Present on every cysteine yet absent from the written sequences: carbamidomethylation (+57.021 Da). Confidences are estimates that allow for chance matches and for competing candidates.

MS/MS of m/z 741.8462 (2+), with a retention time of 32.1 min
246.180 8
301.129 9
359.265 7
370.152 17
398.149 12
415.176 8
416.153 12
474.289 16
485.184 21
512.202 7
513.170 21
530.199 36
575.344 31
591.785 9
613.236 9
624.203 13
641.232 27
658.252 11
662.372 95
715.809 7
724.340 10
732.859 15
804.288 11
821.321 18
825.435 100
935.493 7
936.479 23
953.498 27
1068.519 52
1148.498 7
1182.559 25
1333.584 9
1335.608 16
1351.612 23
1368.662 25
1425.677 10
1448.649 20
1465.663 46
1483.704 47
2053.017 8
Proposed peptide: GGWNDQYSTDLVK, 99%
Mods: none; Elemental formula: C65H95N17O23; Share of listed intensity explained: 71%; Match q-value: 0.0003; Organism: Flavobacterium johnsoniae; Specificity: one end was not made by the enzyme; Residues the ladder does not order: V12-K13
Ion assignments: y2 +VK 246.180, y3 +L 359.265, y4 +D 474.289, y5 +T 575.344, y6 +S 662.372, y7 +Y 825.435, y8 +Q 953.498, y9 +D 1068.519, y10 +N 1182.559, y10^2+ 591.785, y11 +W 1368.662, y12 +G 1425.677, b3 +GGW 301.129, b4 +N 415.176, b5 +D 530.199, b6 +Q 658.252, b7 +Y 821.321, y8-18 935.493, y8-17 936.479, y11-17 1351.612, b4-17 398.149, b5-17 513.170, b6-17 641.232, b7-17 804.288, internal WND 416.153

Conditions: The sample comes from Flavobacterium johnsoniae. Peptides were generated by digestion with trypsin. For these measurements the instrument was timsTOF Pro.